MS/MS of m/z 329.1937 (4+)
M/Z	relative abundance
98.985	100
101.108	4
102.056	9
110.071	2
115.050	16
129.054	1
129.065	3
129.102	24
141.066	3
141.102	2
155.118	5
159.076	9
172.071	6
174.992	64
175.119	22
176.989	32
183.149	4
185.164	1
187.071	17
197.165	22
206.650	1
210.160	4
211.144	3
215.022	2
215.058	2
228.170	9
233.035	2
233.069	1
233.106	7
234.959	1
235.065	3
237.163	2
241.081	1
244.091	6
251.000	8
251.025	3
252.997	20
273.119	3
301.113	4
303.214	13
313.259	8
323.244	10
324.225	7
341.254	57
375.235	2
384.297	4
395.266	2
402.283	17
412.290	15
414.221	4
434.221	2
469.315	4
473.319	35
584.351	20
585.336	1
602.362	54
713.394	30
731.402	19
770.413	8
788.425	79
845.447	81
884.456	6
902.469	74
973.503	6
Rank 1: KVLAGGGEEAVKR - almost certain
Elemental formula: C56H100N18O18
Calculated mass: 1312.7463 Da
Explained intensity: 68%
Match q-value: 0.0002
Order not shown by the fragments: K1-V2
Ions assigned:
* 101.108 = a1
* 102.056 = E immonium
* 115.050 = internal GG
* 129.065 = internal AG
* 159.076 = internal GE-28
* 172.071 = internal GGG
* 175.119 = y1
* 187.071 = internal GE
* 206.650 = b4(2+)
* 210.160 = b2-18
* 211.144 = b2-17
* 228.170 = b2
* 237.163 = y4(2+)
* 244.091 = internal GGE
* 301.113 = internal GGGE
* 303.214 = y2
* 313.259 = a3
* 323.244 = b3-18
* 324.225 = b3-17
* 341.254 = b3
* 384.297 = a4
* 395.266 = b4-17
* 402.283 = y3
* 412.290 = b4
* 414.221 = y8-18(2+)
* 469.315 = b5
* 473.319 = y4
* 584.351 = y5-18
* 585.336 = y5-17
* 602.362 = y5
* 713.394 = y6-18
* 731.402 = y6
* 770.413 = y7-18
* 788.425 = y7
* 845.447 = y8
* 884.456 = y9-18
* 902.469 = y9
* 973.503 = y10

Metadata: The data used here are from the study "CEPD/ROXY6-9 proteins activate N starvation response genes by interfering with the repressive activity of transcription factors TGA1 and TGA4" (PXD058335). Origin (species): Arabidopsis thaliana. Sample details: strain: Col-0; material: root; treatment: biotin 150 µM, 1 h; extract: streptavidin pull-down of biotinylated proteins. Digestion enzyme: trypsin. For these measurements the instrument was Q Exactive HF. These are deconvoluted peaks, so an ion of higher charge, the precursor included, can appear at its 1+ m/z.